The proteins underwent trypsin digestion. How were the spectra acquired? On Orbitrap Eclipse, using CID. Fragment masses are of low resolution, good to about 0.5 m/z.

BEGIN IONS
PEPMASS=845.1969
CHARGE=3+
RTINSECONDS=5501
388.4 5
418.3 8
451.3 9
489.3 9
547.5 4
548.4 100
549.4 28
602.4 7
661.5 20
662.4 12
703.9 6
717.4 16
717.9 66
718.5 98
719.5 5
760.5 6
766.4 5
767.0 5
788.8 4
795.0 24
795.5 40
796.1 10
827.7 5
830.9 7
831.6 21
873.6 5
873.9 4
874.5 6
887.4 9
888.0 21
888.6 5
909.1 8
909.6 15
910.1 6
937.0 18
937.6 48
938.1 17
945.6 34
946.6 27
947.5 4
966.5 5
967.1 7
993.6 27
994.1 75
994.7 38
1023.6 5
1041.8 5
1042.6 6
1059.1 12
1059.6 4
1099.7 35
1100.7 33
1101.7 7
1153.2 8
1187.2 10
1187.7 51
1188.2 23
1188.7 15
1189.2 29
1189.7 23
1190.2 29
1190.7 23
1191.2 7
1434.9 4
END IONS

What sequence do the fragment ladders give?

Precursor (3+) at m/z 845.1969: neutral mass 2532.569 Da.

y-ion series, C-terminus onward, starting at 19.018 (water plus a proton):
y1 451.3: +432.3 = K(+304.21)
y2 548.4: +97.1 = P
y3 661.5: +113.1 = L/I
y4 760.5: +99.0 = V
y5 873.6: +113.1 = L/I
y7 1099.7: +226.1 = a gap that could be E + P, or L/I + L/I
Subtract the last y ion from the whole peptide (MH+): 1433.9 = a stretch that the mass alone does not identify

Take a proton (1.007) as the start and read the b series from the N-terminus:
b1 418.3: +417.3 = L/I with the terminal +304.21
b2 489.3: +71.0 = A
b3 602.4: +113.1 = L/I
b4 717.4: +115.0 = D
b6 945.6: +228.2 = a gap that could be D + L/I, or E + V, or M + P, or N + N
b8 1434.9: +489.3 = a gap that could be G + K(+304.21)

Combined: [TMTpro]-LALD[gap 228.2][gap 489.3][gap 226.1]LVLPK[TMTpro]. These steps give only the mass of each gap. Each L may be isoleucine.

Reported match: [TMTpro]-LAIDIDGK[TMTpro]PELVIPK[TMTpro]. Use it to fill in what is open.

ID weighs 228.111, for the gap of 228.2.
GK[TMTpro] weighs 489.324, for the gap of 489.3.
PE weighs 226.095, for the gap of 226.1.
Peptide mass: 2532.571 Da (calculated).

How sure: 99%
Explained peaks: 548.4 [y2], 994.1 [b13++], 717.9 [b8++], 795.5 [y9++], 1099.7 [y7], 945.6 [b6], 549.4 [y2 isotope], 888.0 [b11++], 661.5 [y3], 937.0 [b12++], 717.4 [b4], 909.6 [y11++], 1059.1 [y14++], 451.3 [y1], 489.3 [b2], 418.3 [b1], 830.9 [b10++], 602.4 [b3], 760.5 [y4], 966.5 [y12++], 873.6 [y5], 1434.9 [b8]